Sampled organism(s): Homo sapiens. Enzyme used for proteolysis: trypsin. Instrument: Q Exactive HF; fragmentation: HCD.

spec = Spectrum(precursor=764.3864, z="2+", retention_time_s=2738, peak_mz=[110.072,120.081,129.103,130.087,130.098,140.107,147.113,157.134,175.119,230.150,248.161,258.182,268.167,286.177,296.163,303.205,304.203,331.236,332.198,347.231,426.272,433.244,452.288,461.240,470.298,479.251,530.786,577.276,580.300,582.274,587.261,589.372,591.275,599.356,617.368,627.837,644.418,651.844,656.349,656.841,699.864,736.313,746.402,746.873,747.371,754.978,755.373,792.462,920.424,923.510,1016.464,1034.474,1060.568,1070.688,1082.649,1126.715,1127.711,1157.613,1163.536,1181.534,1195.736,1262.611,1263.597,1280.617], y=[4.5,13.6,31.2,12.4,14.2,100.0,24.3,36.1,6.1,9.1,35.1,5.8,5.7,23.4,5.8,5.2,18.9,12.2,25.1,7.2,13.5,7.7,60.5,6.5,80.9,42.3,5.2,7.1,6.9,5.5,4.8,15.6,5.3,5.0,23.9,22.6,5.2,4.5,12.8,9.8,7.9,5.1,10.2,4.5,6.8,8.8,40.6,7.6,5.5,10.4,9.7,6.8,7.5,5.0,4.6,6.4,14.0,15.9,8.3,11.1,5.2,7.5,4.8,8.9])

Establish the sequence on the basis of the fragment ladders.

In neutral form, the 2+ precursor at m/z 764.3864 has a mass of 1526.758 Da.

Beginning at water plus a proton (19.018), read the y ions from the C-terminus:
y1 147.113: +128.095 = K
y2 248.161: +101.048 = T
y3 347.231: +99.070 = V
y(n) 792.462: +445.231 = residues not identified by this step
y(n) 923.510: +131.048 = M
y(n) 1060.568: +137.058 = H
y(n) 1157.613: +97.045 = P
The whole peptide (MH+) lies 370.15 above the last y ion, matching residues not identified by this step

b series, N-terminal residue first, counted from a proton (1.007):
b(n) 736.313: +735.306 = residues not identified by this step
b(n) 920.424: +184.111 = a gap that fits A + L/I (order open)
b(n) 1034.474: +114.050 = N
b(n) 1181.534: +147.060 = F
b(n) 1280.617: +99.083 = V
Subtracting water and the last b ion from MH+: 229.14 = a gap that fits K + T (order open)

Putting the steps together: [370.15 Da]PHM[184.111 Da]NFVTK. This is not a full sequence.

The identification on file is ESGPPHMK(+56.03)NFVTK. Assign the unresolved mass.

ESGP accounts for the 370.15 gap (calc. 370.149).
K(+56.03) accounts for the 184.111 gap (calc. 184.121).
The whole peptide comes to 1526.755 Da, against 1526.758 measured.

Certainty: good
Explained peaks:
  110.072 Imm-H
  120.081 Imm-F
  129.103 y1-H2O
  130.087 y1-NH3
  147.113 y1
  230.150 y2-H2O
  248.161 y2
  347.231 y3
  530.786 y8^2
  582.274 b10-H2O^2
  587.261 b6-H2O
  591.275 b10^2
  627.837 y10^2
  656.349 y11^2
  699.864 y12^2
  736.313 b7
  755.373 precursor-H2O^2
  792.462 y6
  920.424 b8
  923.510 y7
  1016.464 b9-H2O
  1034.474 b9
  1060.568 y8
  1157.613 y9
  1163.536 b10-H2O
  1181.534 b10
  1262.611 b11-H2O
  1263.597 b11-NH3
  1280.617 b11